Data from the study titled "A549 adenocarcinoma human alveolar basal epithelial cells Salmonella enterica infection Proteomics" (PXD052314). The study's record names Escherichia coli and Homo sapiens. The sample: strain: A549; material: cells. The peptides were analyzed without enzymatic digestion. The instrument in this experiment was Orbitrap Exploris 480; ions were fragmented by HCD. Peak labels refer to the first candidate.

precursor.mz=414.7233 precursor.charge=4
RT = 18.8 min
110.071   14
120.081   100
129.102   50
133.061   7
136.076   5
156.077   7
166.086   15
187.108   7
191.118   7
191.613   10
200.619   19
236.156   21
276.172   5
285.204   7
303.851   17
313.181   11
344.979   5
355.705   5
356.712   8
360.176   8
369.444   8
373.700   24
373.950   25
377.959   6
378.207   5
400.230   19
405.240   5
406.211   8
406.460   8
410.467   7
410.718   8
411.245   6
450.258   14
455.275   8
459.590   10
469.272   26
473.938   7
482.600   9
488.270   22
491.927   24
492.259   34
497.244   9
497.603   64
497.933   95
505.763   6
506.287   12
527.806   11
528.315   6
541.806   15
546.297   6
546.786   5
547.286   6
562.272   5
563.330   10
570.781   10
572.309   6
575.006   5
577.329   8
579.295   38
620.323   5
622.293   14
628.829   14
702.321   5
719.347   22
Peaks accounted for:
* 120.081 = imm. F
* 166.086 = y1
* 191.613 = b3-H2O++
* 200.619 = b3++
* 285.204 = b2
* 313.181 = b8+++
* 356.712 = b6++
* 360.176 = y6++
* 400.230 = b3
* 405.240 = b7++
* 410.467 = p-NH3++++
* 410.718 = p-NH3++++ iso1
* 459.590 = b12+++
* 469.272 = b8++
* 497.603 = b13+++
* 497.933 = b13+++ iso1
* 570.781 = y10-NH3++
* 579.295 = y10++
* 620.323 = y11-NH3++
* 622.293 = y5
* 628.829 = y11++
* 702.321 = y6-NH3
* 719.347 = y6
Suggested sequence: RKDVGRPQPGRENF
P(correct): 99%
Chemical formula: C70H114N26O21; Mass error: -0.7 ppm; Bond coverage: 9 of 13; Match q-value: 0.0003; Source protein: Transgelin-2 (TAGLN2, P37802); Protein's organism: Homo sapiens; Precursor neutral mass: 1654.864 Da; Order not shown by the fragments: R1-K2, G5-R6, G10-E12